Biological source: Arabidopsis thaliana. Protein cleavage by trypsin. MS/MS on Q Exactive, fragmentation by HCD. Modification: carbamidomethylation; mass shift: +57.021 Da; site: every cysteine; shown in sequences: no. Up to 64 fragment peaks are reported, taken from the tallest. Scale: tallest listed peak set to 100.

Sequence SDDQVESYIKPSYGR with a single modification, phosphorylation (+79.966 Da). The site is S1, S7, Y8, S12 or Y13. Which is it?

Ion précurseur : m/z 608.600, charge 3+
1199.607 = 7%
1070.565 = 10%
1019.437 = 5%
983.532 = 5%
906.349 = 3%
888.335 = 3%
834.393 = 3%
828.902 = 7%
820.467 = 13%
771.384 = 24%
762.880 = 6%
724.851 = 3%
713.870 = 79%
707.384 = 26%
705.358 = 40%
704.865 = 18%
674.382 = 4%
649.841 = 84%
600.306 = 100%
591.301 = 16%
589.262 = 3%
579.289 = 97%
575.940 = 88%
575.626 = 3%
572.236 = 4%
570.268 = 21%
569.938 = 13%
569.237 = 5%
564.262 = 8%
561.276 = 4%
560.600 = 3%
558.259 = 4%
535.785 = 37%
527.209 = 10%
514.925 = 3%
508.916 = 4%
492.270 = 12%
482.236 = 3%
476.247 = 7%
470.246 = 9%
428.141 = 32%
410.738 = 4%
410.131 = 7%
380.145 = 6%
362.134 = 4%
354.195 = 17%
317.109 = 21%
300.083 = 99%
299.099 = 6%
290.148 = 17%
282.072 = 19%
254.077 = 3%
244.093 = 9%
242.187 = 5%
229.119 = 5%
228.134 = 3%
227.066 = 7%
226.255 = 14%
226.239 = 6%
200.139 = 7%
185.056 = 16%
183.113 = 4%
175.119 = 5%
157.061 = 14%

The site is S1, and the peptide is written S[+79.9663]DDQVESYIKPSYGR. Fits S1, not S7: y10++ at 600.306, y11++ at 649.841 and y12++ at 713.870. y10++ at 600.306, y11++ at 649.841 and y12++ at 713.870: consistent with S1, not with Y8. Ion(s) y5 at 579.289, y10++ at 600.306 and y11++ at 649.841: match for S1, no match for S12.

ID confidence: 0.99
What each peak is:
600.31	y10++
300.08	b3-H3PO4
579.29	y5
575.94	p-H3PO4+++
649.84	y11++
713.87	y12++
705.36	y12-NH3++
535.79	y9++
428.14	b4-H3PO4
707.38	y6
771.38	y13++
704.87	y12-H2O++
354.20	y6++
290.15	y5++
591.30	y10-H2O++
185.06	b2-H3PO4
820.47	y7
492.27	y8++
527.21	b5-H3PO4
1070.57	y9
244.09	int(DQ)
828.90	y14++
1199.61	y10
200.14	int(QV-CO)
476.25	y12+++
380.15	int(ESY)
1019.44	b9-H3PO4
983.53	y8
175.12	y1
242.19	int(IK)
229.12	int(VE)
561.28	y5-H2O
410.74	y7++
362.13	int(ESY-H2O)
906.35	b8-H3PO4
482.24	y4
228.13	int(QV)